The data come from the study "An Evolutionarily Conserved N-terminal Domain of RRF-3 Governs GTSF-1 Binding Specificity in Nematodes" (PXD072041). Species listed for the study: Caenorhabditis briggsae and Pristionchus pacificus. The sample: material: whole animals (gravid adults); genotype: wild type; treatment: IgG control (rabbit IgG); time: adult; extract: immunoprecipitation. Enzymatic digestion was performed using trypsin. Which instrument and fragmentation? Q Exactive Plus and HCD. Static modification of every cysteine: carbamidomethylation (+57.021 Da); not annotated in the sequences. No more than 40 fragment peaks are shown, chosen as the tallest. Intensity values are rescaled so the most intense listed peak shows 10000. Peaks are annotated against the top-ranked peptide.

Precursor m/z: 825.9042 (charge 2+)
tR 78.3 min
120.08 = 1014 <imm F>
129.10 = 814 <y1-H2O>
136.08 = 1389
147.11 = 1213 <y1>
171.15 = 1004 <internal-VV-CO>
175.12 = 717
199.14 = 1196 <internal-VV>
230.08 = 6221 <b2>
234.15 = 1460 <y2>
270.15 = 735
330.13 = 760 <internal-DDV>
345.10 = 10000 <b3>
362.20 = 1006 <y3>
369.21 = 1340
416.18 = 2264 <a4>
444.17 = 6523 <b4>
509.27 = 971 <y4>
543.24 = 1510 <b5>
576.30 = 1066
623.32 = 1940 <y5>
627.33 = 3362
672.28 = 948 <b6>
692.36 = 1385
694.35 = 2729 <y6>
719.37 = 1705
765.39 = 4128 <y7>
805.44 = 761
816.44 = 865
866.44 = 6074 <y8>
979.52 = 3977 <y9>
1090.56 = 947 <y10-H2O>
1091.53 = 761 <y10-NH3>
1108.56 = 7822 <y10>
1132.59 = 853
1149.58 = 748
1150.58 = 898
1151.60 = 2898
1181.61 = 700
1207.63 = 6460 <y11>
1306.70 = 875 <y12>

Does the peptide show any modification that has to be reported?
No, none to report.

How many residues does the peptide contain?
The peptide has 15 residues.

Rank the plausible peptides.
NDDVVELTAANFQSK - near certain, 99%

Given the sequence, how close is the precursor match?
That is an error of +2.5 ppm, since the calculated m/z is 825.9021.